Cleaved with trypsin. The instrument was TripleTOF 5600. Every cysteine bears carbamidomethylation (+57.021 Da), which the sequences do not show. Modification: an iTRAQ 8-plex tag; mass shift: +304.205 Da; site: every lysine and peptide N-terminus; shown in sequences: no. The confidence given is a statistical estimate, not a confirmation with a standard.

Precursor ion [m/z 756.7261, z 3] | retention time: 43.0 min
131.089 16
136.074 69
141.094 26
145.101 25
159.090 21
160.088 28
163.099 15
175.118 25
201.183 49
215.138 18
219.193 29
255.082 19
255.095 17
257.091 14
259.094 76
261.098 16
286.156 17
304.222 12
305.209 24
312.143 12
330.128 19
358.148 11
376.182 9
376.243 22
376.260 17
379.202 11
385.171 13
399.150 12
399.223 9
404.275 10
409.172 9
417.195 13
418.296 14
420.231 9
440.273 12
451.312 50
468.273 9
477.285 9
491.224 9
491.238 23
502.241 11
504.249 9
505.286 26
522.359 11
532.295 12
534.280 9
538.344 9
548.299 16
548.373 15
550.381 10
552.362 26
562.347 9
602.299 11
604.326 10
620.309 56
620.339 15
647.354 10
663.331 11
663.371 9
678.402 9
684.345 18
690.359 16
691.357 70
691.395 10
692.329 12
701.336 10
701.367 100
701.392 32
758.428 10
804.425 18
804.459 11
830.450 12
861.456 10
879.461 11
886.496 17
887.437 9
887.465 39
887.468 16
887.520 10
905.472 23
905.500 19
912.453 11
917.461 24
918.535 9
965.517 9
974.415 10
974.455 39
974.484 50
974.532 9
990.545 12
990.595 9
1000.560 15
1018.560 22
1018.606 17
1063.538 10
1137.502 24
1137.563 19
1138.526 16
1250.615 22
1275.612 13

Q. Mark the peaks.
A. y1 at 175.118 | y4 at 491.238 | y5 at 604.326 | y6 at 701.367 | y8 at 917.461 | y9 at 974.484 | y11 at 1250.615 | b1 at 376.243 | b2 at 505.286 | b3 at 620.309 | b4 at 691.357 | b5 at 804.425 | b6 at 905.500 | b7 at 1018.560 | y2-NH3 at 286.156 | y3-NH3 at 417.195 | y6-NH3 at 684.345 | b3-H2O at 602.299 | b6-H2O at 887.468 | b7-H2O at 1000.560 | immonium Y at 136.074 | intact tag at 305.209

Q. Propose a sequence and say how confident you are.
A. AEN(+0.98)ALTLLYGSEPIGMQR - 0.99

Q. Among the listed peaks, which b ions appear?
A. b1, b2, b3, b4, b5, b6 and b7.

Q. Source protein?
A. Clustered mitochondria protein homolog (Ahy_A08g040321, A0A445BZL8), residues 370 to 387 (not unique: other genes encoding it, 1).

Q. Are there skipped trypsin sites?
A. No site was missed.

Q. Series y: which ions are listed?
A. y1, y4, y5, y6, y8, y9 and y11.